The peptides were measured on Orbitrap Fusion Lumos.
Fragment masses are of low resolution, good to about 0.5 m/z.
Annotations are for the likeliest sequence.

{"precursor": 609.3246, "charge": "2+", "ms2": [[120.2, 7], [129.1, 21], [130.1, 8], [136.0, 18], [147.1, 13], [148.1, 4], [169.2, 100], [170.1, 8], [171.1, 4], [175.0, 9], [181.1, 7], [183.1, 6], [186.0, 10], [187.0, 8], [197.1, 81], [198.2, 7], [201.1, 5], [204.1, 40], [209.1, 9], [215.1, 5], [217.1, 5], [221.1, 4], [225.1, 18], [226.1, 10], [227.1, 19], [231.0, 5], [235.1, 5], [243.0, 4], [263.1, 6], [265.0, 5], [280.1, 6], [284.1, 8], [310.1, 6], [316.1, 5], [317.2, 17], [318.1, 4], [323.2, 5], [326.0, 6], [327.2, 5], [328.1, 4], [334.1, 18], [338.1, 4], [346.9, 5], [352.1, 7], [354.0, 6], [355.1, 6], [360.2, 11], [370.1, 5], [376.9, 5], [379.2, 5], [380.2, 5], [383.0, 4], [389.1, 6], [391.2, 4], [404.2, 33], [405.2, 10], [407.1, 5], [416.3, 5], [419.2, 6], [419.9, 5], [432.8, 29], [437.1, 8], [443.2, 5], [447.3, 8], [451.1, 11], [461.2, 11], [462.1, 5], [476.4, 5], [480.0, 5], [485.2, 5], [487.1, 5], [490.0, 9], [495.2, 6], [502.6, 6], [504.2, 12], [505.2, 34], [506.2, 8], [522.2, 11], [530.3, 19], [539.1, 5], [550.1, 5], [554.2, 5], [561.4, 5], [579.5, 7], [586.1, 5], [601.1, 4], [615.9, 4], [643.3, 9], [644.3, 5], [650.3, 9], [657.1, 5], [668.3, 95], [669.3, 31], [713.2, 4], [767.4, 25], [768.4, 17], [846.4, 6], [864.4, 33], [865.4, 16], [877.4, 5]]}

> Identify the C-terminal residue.
That is lysine (K).

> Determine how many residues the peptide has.
Residues: 11.

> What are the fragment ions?
mz,ion
129.1,y1-H2O
136.0,immonium Y
147.1,y1
186.0,y2-H2O
197.1,a2
204.1,y2
225.1,b2
317.2,y3
354.0,b3
404.2,y4
405.2,y4 isotope
432.8,y8 2+
451.1,b4
505.2,y5
506.2,y5 isotope
522.2,a5
550.1,b5
650.3,y6-H2O
668.3,y6
669.3,y6 isotope
767.4,y7
846.4,y8-H2O
864.4,y8
865.4,y8 isotope

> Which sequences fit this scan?
(-17.03)-QLEPVYTSLGK
Est. probability: 99%

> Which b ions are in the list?
b2, b3, b4 and b5.

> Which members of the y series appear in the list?
y1, y2, y3, y4, y5, y6, y7 and y8.

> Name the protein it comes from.
Protein disulfide-isomerase A4 (Pdia4, P38659), residues 558 to 568.